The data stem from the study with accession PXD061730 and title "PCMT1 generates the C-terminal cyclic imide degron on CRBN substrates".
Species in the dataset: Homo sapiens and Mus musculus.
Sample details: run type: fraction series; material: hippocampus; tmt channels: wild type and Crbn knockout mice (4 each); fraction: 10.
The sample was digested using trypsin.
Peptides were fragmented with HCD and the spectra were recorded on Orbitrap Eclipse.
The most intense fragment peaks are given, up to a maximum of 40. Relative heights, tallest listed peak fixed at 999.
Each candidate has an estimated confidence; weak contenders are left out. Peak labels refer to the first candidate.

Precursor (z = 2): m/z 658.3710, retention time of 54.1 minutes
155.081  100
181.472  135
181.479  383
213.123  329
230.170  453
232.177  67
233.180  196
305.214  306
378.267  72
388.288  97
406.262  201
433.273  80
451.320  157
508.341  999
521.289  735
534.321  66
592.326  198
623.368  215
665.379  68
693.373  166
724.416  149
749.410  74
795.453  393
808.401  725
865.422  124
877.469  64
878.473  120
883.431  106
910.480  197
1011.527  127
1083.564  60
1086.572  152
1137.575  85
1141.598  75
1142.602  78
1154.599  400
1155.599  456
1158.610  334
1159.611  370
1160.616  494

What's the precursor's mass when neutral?
1314.727 Da = 2 × (m/z − 1.00728).

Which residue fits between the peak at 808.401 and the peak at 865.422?
Here the gap is 57.021, a match for glycine (G) with its residue mass of 57.021.

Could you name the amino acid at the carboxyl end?
Lysine, symbol K.

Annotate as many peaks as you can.
whole tag 305.214, a1 378.267, b1 406.262, y1 451.320, y2 508.341, b2 521.289, b3 592.326, y3 623.368, a4 665.379, b4 693.373, y4 724.416, y5 795.453, b5 808.401, b6 865.422, y6 910.480

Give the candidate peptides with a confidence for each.
(tmtpro)-TDATDGK(tmtpro)
Conf.: 99%
Alternative assignments: n/a

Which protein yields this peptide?
Microtubule-associated protein 1B (MAP1B, P46821, Homo sapiens), residues 1192 to 1198; it is shared, with other genes numbering 1.

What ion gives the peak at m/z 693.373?
Assignment for m/z 693.373: b4, i.e. the first 4 residues (TDAT), charge 1+.